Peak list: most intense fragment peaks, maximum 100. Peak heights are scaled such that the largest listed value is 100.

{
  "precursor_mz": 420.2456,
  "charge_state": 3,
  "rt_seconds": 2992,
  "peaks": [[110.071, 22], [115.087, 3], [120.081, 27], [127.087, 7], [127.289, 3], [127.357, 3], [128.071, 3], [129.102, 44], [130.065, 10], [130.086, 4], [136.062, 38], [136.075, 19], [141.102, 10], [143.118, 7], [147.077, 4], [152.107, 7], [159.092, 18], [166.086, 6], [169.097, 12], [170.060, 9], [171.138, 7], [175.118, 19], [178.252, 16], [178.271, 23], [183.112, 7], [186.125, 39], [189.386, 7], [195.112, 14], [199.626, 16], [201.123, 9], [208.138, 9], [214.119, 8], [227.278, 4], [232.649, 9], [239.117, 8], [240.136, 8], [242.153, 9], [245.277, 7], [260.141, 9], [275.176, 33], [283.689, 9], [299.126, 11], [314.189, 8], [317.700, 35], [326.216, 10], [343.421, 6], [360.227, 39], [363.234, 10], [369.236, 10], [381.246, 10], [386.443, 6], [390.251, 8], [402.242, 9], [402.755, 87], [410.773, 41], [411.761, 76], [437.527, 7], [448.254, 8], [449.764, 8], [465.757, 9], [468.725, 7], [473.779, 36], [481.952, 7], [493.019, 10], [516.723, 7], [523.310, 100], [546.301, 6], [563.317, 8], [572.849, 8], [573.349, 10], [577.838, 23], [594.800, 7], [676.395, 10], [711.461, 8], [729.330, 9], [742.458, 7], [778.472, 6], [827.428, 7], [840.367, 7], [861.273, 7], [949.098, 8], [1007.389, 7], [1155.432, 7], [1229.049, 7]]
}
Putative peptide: NVVNRLTSVTR (very strong, 99%)
Modifications: none; Error: -0.3 ppm; Explained intensity: 19%; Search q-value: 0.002; Taxon: Homo sapiens; Observed mass: 1257.715 Da
Fragment ions: 175.12 is y1; 186.13 is a2; 214.12 is b2; 473.78 is y8++; 523.31 is y9++; 563.32 is y5; 572.85 is y10++; 573.35 is y10++ M+1; 676.40 is y6

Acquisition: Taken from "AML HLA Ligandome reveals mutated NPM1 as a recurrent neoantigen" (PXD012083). The sample material stems from Homo sapiens. Sample conditions: clinical group: acute myeloid leukemia; extract: HLA-bound peptides (immunoprecipitation). These peptides were analyzed without prior protease digestion. Fragmentation mode: HCD.